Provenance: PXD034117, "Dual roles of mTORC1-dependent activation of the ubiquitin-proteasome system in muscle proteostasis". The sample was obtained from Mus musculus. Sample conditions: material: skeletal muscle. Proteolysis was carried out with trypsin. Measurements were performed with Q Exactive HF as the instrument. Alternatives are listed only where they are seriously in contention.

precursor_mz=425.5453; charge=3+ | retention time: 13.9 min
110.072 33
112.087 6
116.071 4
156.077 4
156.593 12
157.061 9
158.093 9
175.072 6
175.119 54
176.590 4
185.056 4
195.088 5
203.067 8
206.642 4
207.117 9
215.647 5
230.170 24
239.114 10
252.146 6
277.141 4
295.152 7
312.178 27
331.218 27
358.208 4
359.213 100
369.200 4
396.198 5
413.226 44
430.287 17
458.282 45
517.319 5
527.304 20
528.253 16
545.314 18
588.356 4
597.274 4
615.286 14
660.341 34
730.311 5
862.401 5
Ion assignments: y1 at 175.119, y2 at 312.178, y2^2 at 156.593, y3 at 413.226, y3^2 at 207.117, y4 at 528.253, y5 at 615.286, y6 at 730.311, b1 at 359.213, b2 at 458.282, b3 at 545.314, b4 at 660.341, b6 at 862.401, y1-17 at 158.093, y2-17 at 295.152, y3-17 at 396.198, y5-18 at 597.274, b3-18 at 527.304, a1 at 331.218, a2 at 430.287, a3 at 517.319, internal SD-28 at 175.072, internal SD-18 at 185.056, internal SD at 203.067, internal TH at 239.114, imm(H) at 110.072, imm(R-17) at 112.087, cleaved tag at 230.170
Potential peptides:
#1 [+229.1629]-EVSDSDTHR (near certain, 99%)
Mods: a TMT 6/10/11-plex tag on the N-terminus | Formula: C48[13C]4H84N15[15N]O21 | Error: +3.1 ppm | Explained intensity: 91% | Bonds covered: 8 of 8 | Protein match: Myomesin 2 (Myom2, Q14BI5) | Position in protein: 1055-1063 | Residues the ladder does not order: none